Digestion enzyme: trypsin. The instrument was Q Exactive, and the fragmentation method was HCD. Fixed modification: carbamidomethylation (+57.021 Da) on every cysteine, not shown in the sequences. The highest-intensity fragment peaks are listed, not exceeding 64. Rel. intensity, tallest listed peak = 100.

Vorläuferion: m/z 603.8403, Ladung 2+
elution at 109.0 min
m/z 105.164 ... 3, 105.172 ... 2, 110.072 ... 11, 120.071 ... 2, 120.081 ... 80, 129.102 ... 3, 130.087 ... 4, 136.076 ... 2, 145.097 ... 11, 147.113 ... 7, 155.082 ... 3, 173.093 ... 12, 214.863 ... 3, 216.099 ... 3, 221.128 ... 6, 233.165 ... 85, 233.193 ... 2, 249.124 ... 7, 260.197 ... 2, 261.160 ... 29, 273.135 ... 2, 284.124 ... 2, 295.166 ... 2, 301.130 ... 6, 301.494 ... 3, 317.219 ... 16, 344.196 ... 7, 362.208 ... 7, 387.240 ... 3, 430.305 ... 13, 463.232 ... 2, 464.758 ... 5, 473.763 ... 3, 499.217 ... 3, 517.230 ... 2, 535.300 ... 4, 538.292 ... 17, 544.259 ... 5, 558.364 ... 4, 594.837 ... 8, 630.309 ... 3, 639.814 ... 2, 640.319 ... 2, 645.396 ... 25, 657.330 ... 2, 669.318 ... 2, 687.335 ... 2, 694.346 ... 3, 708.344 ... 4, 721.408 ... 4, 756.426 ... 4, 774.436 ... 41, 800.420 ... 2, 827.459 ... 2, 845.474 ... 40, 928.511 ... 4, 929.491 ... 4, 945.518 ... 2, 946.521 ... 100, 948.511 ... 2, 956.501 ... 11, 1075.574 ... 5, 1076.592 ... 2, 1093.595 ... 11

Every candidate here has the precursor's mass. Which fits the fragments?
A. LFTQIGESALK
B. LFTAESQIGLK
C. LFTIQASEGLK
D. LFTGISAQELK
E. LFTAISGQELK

Answer: B
Series b and y, matched ions: 8 for A, 13 for B, 9 for C, 8 for D and 9 for E.

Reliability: 99%
Annotation:
ion	m/z
y9	946.521
a2	233.165
immonium F	120.081
y7	774.436
y8	845.474
b2	261.160
y6	645.396
y10-H2O++	538.292
y3	317.219
y4	430.305
int. TA	173.093
int. TA-CO	145.097
y10	1093.595
parent-H2O++	594.837
int. FT	249.124
y1	147.113
b3	362.208
b3-H2O	344.196
int. FT-CO	221.128
y9-H2O++	464.758
y10-H2O	1075.574
y9-H2O	928.511
y1-NH3	130.087
y7-H2O	756.426
y5	558.364
int. TA-H2O	155.082
y1-H2O	129.102
int. SQ	216.099
y9++	473.763
y2	260.197
y8-H2O	827.459